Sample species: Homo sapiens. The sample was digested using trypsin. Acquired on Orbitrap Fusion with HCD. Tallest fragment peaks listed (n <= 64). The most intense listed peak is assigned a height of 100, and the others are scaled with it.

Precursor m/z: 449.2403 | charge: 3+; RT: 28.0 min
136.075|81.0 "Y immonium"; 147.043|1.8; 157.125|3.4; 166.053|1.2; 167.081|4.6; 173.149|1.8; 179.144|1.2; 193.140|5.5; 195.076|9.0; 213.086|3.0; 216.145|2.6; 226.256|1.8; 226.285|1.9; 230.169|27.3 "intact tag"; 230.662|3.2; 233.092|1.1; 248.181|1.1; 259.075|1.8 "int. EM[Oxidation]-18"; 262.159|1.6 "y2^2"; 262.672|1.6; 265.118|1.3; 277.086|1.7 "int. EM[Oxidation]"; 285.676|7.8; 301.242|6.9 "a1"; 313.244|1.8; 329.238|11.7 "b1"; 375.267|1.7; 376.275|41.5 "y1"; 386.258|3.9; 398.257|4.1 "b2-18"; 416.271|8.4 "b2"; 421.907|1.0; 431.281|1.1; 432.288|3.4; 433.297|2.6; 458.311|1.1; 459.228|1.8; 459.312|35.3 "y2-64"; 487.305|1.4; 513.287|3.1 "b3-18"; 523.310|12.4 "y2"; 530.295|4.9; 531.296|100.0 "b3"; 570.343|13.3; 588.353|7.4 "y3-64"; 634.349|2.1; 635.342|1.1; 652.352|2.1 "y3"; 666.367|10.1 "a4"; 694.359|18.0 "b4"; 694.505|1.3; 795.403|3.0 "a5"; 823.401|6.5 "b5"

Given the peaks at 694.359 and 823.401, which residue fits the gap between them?
A difference of 129.042 is observed; it matches glutamate (E), residue mass 129.043.

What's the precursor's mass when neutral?
1344.699 Da, where the mass equals 3 times (m/z − 1.00728).

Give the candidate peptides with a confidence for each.
[TMT6plex]-VSDYEM[Oxidation]K[TMT6plex]
ID confidence: 99%

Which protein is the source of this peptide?
Proliferating cell nuclear antigen (PCNA, P12004), residues 111 to 117.

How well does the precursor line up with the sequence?
Using the theoretical m/z of 449.2406, one obtains an error of -0.8 ppm.

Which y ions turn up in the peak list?
y1, y2 and y3.

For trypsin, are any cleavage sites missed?
No missed cleavages.